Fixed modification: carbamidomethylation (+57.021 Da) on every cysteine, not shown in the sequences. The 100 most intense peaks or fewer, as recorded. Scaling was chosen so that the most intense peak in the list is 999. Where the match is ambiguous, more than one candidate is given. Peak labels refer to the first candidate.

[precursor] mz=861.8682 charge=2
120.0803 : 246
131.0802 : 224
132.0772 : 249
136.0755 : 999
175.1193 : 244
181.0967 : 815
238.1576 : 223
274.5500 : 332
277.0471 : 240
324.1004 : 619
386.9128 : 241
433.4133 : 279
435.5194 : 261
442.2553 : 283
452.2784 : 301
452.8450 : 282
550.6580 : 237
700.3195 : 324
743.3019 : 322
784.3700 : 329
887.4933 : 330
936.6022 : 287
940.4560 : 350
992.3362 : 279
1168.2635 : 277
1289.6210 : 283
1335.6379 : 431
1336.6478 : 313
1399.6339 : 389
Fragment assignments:
  175.12 y1 +R
  784.37 y6
  940.46 y8 +GV
  1399.63 y12
  700.32 y12++
  324.10 b2 +YC
  1335.64 y12-CH4SO
  136.08 immonium Y
  1336.65 y12-CH4SO isotope
Match: YCPTTCGVADYM[Oxidation]LR
Conf.: high, 90%
Calculated mass: 1721.7211 Da
Explained intensity: 40%
Precursor neutral mass: 1721.722 Da

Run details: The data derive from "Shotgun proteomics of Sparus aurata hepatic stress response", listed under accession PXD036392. The sample derives from Sparus aurata. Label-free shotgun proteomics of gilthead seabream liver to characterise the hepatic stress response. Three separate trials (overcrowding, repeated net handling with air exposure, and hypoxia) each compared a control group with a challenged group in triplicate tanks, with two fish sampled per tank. Conditions of this sample: material: liver; trial: net handling; time: 45 days. The digest was prepared with trypsin. Instrument of acquisition: Q Exactive.